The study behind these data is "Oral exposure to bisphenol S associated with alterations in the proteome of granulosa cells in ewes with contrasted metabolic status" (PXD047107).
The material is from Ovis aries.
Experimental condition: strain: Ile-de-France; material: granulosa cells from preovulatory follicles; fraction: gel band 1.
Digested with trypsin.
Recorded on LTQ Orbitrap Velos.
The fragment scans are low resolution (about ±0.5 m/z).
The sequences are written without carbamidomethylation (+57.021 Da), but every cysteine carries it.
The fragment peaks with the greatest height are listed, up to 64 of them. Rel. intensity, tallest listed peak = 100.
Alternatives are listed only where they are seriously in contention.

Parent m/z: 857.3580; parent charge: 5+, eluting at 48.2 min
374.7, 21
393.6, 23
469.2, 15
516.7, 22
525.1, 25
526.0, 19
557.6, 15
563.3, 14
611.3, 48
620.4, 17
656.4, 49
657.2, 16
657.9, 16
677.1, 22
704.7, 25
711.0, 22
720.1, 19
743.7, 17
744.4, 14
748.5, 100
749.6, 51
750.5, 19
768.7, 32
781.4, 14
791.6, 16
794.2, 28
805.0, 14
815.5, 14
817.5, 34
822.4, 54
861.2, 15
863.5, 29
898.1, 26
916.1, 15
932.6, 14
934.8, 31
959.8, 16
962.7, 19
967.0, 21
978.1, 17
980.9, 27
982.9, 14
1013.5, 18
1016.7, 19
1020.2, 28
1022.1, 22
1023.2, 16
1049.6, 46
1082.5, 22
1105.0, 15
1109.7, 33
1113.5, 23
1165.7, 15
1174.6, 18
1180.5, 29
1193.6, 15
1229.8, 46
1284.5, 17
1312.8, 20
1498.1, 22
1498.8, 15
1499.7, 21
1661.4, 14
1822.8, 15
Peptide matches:
1) TVTNAEGHTETTKEVVKSEDGSDCGDADFDWDHTFSTR + a calcium ion in place of two protons (+37.947 Da) (site open) - 0.40
2) another sequence or form - 0.60
Measured neutral mass: 4281.754 Da
Ion assignments: {"611.3": "y5", "748.5": "y6", "374.7": "y6²⁺", "863.5": "y7", "1049.6": "y8", "656.4": "y10²⁺", "1016.7": "y17²⁺", "749.6": "y6 isotope"}